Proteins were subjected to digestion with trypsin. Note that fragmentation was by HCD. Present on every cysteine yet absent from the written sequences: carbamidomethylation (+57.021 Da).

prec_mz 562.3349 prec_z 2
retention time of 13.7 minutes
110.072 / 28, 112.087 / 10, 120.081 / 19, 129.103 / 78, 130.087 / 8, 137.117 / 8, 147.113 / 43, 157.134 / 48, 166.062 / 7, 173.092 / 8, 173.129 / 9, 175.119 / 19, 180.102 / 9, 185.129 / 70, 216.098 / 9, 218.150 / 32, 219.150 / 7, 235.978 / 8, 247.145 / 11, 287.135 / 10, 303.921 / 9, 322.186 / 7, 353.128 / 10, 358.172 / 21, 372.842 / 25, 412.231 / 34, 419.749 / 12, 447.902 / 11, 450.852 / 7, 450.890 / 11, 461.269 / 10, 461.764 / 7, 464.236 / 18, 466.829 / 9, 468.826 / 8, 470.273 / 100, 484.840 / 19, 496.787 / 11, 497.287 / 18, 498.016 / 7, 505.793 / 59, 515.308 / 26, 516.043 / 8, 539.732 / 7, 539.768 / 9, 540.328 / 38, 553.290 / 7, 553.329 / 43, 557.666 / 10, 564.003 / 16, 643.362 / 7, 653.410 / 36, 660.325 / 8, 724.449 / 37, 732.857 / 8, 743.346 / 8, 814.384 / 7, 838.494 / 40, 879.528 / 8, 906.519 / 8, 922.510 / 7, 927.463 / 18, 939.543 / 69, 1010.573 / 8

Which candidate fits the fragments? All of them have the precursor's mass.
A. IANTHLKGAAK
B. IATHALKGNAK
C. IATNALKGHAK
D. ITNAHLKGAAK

Choose C, IATNALKGHAK. A count of matched b and y ions gives 9 for A, 10 for B, 14 for C and 6 for D.

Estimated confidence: very strong
Peaks accounted for: y1 147.113, y2 218.150, y4 412.231, y5 540.328, y6 653.410, y7 724.449, y8 838.494, y8^2+ 419.749, y9 939.543, y9^2+ 470.273, y10 1010.573, y10^2+ 505.793, b2 185.129, b9 906.519, y1-18 129.103, y1-17 130.087, y9-17 922.510, y9-18^2+ 461.269, y9-17^2+ 461.764, y10-18^2+ 496.787, a2 157.134, parent-18^2+ 553.329, int. AT 173.092, int. TN 216.098, int. ATN 287.135, int. ATNA 358.172, imm. H 110.072